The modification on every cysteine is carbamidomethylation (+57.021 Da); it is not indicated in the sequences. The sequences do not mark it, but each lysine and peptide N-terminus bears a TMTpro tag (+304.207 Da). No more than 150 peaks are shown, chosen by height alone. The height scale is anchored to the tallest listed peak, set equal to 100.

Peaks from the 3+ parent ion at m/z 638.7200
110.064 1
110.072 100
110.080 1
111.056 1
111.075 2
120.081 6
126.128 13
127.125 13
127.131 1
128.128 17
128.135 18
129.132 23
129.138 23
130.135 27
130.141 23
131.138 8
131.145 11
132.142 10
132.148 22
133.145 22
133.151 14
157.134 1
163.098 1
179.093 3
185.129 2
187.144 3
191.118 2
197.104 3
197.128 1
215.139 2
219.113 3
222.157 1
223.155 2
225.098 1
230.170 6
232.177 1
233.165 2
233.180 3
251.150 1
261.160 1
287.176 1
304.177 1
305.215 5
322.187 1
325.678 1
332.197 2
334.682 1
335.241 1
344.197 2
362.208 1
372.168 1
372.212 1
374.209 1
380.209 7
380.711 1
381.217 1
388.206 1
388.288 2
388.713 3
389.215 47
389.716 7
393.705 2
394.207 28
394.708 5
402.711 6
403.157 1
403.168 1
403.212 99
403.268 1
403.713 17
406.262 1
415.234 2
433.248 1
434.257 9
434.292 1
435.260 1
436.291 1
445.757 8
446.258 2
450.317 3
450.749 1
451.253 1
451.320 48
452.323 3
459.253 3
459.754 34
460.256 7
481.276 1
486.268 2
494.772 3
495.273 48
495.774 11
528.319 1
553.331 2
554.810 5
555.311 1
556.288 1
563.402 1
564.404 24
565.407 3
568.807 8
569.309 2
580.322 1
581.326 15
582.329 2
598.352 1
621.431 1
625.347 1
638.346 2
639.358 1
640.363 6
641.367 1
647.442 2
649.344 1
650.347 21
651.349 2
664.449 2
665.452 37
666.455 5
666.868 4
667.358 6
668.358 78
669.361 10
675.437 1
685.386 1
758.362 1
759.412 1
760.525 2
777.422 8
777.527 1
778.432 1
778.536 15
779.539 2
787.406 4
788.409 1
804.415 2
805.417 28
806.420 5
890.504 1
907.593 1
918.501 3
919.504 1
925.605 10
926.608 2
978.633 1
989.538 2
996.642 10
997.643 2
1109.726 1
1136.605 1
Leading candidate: EFSHIAFLTIK - almost certain, 99%
Elemental formula: C79[13C]14H146N16[15N]4O22
Calculated mass: 1913.1272 Da
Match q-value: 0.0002
Protein: Lysosomal protective protein (CTSA, P10619)
Location: 443-453
Organism: Homo sapiens
Observed mass: 1913.138 Da
Identified fragments: 110.07 = immonium H, 111.08 = immonium H+i, 120.08 = immonium F, 126.13 = tag reporter, 127.13 = tag reporter, 127.13 = tag reporter, 128.13 = tag reporter, 128.14 = tag reporter, 129.13 = tag reporter, 129.14 = tag reporter, 130.14 = tag reporter, 130.14 = tag reporter, 131.14 = tag reporter, 131.15 = tag reporter, 132.14 = tag reporter, 132.15 = tag reporter, 133.15 = tag reporter, 133.15 = tag reporter, 157.13 = int. IA-CO, 185.13 = int. IA, 187.14 = int. LT-CO, 191.12 = int. AF-CO, 197.10 = int. SH-CO, 197.13 = int. LT-H2O, 215.14 = int. LT, 219.11 = int. AF, 223.16 = int. HI-CO, 225.10 = int. SH, 233.17 = int. FL-CO, 251.15 = int. HI, 261.16 = int. FL, 305.22 = whole tag, 322.19 = int. HIA, 332.20 = int. IAF, 344.20 = int. FLT-H2O, 362.21 = int. FLT, 372.17 = int. FSH, 394.21 = b4-H2O²⁺, 394.71 = b4-H2O²⁺+i, 403.21 = b4²⁺, 403.71 = b4²⁺+i, 406.26 = a1, 433.25 = int. AFLT, 434.26 = b1, 434.29 = y1-NH3, 435.26 = b1+i, 450.75 = b5-H2O²⁺, 451.25 = b5-H2O²⁺+i, 451.32 = y1, 452.32 = y1+i, 459.75 = b5²⁺, 460.26 = b5²⁺+i, 486.27 = b6-H2O²⁺, 495.27 = b6²⁺, 495.77 = b6²⁺+i, 553.33 = a2, 564.40 = y2, 565.41 = y2+i, 568.81 = b7²⁺, 569.31 = b7²⁺+i, 581.33 = b2, 582.33 = b2+i, 625.35 = b8²⁺, 640.36 = a3, 641.37 = a3+i, 647.44 = y3-H2O, 650.35 = b3-H2O, 651.35 = b3-H2O+i, 665.45 = y3, 666.46 = y3+i, 666.87 = b9-H2O²⁺, 668.36 = b3, 669.36 = b3+i, 760.53 = y4-H2O, 777.42 = a4, 778.43 = a4+i, 778.54 = y4, 779.54 = y4+i, 787.41 = b4-H2O, 788.41 = b4-H2O+i, 805.42 = b4, 806.42 = b4+i, 890.50 = a5, 907.59 = y5-H2O, 918.50 = b5, 919.50 = b5+i, 925.61 = y5, 926.61 = y5+i, 978.63 = y6-H2O, 989.54 = b6, 996.64 = y6, 997.64 = y6+i, 1109.73 = y7, 1136.61 = b7

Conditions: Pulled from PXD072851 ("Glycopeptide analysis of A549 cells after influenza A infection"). Sample conditions: organism: Homo sapiens; influenza A virus; strain: A549; material: cells; fraction: F13. Digest: trypsin. Fragmentation type: HCD.